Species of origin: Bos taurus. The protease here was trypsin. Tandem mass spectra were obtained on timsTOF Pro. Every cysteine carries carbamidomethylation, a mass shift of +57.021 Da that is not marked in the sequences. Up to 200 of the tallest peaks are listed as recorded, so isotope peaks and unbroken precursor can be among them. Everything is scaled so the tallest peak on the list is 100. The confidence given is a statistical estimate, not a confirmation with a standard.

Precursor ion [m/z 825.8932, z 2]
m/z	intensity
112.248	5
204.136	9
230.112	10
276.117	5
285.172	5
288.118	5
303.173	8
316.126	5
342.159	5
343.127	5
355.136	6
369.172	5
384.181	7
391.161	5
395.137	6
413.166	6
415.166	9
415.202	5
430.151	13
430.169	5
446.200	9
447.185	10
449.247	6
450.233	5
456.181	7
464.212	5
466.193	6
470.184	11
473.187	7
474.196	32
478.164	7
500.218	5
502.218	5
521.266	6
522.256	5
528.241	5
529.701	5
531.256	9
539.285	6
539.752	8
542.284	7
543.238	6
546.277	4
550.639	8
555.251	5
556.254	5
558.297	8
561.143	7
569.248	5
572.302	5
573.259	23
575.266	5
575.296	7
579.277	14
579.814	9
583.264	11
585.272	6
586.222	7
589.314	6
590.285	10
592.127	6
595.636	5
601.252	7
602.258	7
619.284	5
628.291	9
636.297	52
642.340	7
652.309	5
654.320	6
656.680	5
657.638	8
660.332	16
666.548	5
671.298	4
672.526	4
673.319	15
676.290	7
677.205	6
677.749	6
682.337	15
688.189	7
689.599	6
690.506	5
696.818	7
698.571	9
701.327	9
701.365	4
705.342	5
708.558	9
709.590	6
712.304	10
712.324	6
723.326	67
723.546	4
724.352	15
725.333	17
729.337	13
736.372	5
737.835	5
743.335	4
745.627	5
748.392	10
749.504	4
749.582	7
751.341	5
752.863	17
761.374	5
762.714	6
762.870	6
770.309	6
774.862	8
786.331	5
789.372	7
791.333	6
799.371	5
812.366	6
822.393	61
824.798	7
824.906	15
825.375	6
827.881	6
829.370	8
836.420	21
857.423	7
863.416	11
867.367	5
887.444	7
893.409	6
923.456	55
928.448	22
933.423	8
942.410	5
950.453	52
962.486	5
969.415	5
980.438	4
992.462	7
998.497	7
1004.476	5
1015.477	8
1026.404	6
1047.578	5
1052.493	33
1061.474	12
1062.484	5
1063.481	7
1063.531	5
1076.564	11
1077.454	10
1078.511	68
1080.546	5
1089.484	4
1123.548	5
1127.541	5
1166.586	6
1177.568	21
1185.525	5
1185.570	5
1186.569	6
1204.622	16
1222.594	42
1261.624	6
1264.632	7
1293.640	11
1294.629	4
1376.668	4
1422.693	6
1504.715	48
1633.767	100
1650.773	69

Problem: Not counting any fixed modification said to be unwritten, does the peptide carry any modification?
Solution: Yes, it is modified: oxidation on M12.

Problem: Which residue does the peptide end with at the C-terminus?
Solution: Lysine, K.

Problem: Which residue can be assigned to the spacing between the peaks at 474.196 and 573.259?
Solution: The interval measures 99.063 and matches valine (V), residue mass 99.068.

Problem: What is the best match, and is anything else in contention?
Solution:
* ASEWVQQVSGLM(ox)DGK 99%

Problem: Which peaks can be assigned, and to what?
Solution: 204.136 y2+, 288.118 b3+, 446.200 a4+, 456.181 b4-H2O+, 466.193 y4+, 474.196 b4+, 531.256 y10-NH3++, 539.752 y10++, 555.251 b5-H2O+, 572.302 y6-CH4SO+, 573.259 b5+, 579.277 y5+, 636.297 y6+, 673.319 y12-H2O++, 682.337 y12++, 701.327 b6+, 723.326 y7+, 737.835 y13-H2O++, 812.366 b7-NH3+, 822.393 y8+, 829.370 b7+, 928.448 b8+, 933.423 y9-NH3+, 950.453 y9+, 1015.477 b9+, 1061.474 y10-NH3+, 1062.484 y10-NH3+ M+1, 1078.511 y10+, 1177.568 y11+, 1185.570 b11+, 1186.569 b11+ M+1, 1650.773 precursor+
Likely also present: QTEAGLESTVDAFQR [z=2] - 230.112 b2+, 303.173 y2+, 729.337 b7+, 836.420 y7+, 923.456 y8+, 1052.493 y9+, 1222.594 y11+, 1293.640 y12+